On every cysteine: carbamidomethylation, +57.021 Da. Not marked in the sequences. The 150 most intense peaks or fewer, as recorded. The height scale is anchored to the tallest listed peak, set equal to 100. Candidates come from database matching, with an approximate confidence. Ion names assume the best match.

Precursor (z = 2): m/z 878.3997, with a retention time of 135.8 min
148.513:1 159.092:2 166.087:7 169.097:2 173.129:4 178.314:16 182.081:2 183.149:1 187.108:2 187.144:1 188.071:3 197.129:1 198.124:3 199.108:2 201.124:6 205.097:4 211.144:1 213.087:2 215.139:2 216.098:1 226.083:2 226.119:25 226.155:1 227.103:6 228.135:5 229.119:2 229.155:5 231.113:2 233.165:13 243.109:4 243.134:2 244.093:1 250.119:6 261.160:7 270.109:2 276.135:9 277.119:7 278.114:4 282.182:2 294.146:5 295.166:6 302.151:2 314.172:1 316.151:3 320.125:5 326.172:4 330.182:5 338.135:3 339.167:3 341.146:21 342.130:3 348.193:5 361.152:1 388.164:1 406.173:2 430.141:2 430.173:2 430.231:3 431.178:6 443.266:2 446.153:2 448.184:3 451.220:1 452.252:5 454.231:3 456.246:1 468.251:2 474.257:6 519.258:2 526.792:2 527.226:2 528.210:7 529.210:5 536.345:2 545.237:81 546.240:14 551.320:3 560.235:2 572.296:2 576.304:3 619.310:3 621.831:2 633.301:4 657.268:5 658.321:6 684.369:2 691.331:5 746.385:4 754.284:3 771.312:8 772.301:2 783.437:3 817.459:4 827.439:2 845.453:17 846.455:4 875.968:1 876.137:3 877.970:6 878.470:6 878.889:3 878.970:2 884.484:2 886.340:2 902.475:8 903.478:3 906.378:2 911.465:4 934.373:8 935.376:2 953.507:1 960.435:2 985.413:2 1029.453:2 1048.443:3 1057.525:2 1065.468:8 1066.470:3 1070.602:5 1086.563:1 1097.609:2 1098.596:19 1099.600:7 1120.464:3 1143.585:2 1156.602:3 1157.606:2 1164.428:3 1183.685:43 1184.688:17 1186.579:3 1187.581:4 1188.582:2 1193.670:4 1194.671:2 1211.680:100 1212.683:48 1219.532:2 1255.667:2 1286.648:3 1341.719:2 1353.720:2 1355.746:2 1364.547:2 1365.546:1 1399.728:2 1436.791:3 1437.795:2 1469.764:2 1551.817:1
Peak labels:
233.17,a2
1065.47,y9
261.16,b2
295.17,y2
348.19,b3
330.18,b3-H2O
691.33,b6
1120.46,b10
619.31,y5-NH3
1048.44,y9-NH3
1066.47,y9 iso1
576.30,b5
1219.53,b11
519.26,y4-H2O
443.27,b4-H2O
960.44,b9
Call: FISIDDPGDCVQNYL
Assignment confidence: probable, 90%
Next best: none
PTMs: only the fixed ones
Error: +1.5 ppm
Explained intensity: 9%
Bonds covered: 8 of 14
Protein: Cubilin (CUBN, O60494)
Protein positions: 3555-3569
Taxon: Homo sapiens

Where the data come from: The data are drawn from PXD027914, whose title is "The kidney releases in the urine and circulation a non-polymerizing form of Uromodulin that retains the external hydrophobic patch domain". Material from Homo sapiens was analysed. Recorded for this sample: method: Orbitrap Fusion Lumos, chymotrypsin digest, EThcD. Peptides were produced with chymotrypsin as the protease. Peptides were fragmented with HCD.